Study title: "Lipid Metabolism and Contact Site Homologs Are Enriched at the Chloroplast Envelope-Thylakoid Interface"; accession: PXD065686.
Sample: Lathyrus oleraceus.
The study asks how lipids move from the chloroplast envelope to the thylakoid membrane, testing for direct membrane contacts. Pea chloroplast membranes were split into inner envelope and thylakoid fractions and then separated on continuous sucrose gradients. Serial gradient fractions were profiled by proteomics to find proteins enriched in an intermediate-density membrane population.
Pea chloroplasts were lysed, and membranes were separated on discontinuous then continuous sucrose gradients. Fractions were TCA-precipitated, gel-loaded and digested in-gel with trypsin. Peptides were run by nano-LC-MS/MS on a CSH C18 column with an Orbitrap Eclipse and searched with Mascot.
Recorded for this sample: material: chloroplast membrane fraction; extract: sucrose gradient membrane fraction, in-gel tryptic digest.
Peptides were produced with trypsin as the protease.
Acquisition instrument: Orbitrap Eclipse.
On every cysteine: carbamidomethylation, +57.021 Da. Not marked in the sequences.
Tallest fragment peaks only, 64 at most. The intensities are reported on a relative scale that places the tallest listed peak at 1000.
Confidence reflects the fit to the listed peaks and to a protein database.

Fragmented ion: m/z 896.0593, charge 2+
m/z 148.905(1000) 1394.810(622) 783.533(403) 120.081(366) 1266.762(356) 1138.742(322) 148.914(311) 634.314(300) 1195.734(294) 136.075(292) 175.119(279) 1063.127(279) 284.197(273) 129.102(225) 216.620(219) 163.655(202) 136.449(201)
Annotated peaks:
* 783.533 = y7
* 1138.742 = y11
* 1195.734 = y12 +G
* 1266.762 = y13 +A
* 1394.810 = y15 +GA
* 284.197 = b3 +VAI
* 129.102 = y1-H2O
Leading candidate: VAILGAAGGIGQPLSLLLK
Probability correct: 0.90
Modified residues: none
Formula: C83H147N21O22
Intensity explained: 42%
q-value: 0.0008
Measured neutral mass: 1790.104 Da
Stretches of unproven order: V1-I3, G5-A6, G9-Q12, P13-K19